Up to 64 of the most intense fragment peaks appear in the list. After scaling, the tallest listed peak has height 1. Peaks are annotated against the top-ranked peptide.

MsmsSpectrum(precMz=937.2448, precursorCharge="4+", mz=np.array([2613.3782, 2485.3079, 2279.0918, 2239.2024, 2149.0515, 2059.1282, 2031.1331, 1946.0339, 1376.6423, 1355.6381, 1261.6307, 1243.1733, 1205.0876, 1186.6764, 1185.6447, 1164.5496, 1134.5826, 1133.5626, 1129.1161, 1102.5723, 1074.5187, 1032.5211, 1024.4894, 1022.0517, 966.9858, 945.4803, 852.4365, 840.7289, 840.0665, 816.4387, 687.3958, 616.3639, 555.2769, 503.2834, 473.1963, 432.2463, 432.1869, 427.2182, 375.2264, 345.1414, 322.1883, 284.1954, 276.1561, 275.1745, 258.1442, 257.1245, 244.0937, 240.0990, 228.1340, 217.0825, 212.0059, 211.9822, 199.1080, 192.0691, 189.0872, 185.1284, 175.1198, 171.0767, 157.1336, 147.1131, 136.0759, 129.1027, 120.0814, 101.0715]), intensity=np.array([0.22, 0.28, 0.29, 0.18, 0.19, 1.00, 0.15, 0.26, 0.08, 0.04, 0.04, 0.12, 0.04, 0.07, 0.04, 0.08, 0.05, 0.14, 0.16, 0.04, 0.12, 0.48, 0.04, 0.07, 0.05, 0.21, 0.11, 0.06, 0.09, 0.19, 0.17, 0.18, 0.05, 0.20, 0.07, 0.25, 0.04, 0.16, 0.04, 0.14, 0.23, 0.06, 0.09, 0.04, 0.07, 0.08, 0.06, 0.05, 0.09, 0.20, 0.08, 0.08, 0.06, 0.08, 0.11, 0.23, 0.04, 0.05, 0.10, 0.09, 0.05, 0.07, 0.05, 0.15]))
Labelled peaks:
147.1131 → y1
276.1561 → y2
375.2264 → y3
432.2463 → y4
503.2834 → y5
616.3639 → y6
687.3958 → y7
816.4387 → y8
945.4803 → y9
1032.5211 → y10
1133.5626 → y11
1261.6307 → y12
1376.6423 → y13
185.1284 → b2
284.1954 → b3
852.4365 → b8
1946.0339 → b18
2059.1282 → b19
1129.1161 → b21^2
1185.6447 → b22^2
2485.3079 → b23
1243.1733 → b23^2
2613.3782 → b24
129.1027 → y1-18
258.1442 → y2-18
2239.2024 → b21-18
157.1336 → a2
2031.1331 → a19
171.0767 → internal ST-18
189.0872 → internal ST
199.1080 → internal PT
217.0825 → internal TD
228.1340 → internal VQ
244.0937 → internal DQ
345.1414 → internal DQT
427.2182 → internal PTID
555.2769 → internal PTIDQ
101.0715 → Q immonium
Putative peptide: LAVQSTDHPTALVLTRQNLPTIDQTSEEALAGVEK, probability 99%
Modified residues: none
Calculated monoisotopic mass: 3744.9534 Da
Cleavages seen: 19 of 34
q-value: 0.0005
From protein: Transketolase (tkt, P45694)
Order taken from the database: L1-A2, Q4-H8, P9-N18, P20-T21

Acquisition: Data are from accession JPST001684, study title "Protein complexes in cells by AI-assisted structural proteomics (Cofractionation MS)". The sample under study is from Bacillus subtilis subsp. subtilis str. 168. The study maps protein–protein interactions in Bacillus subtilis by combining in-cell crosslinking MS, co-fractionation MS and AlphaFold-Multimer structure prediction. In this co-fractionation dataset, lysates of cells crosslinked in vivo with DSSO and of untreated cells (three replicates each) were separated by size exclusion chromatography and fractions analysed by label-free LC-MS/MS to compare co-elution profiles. Sample conditions: strain: 168. Digestion: trypsin. The mass spectrometer used for acquisition was Q Exactive.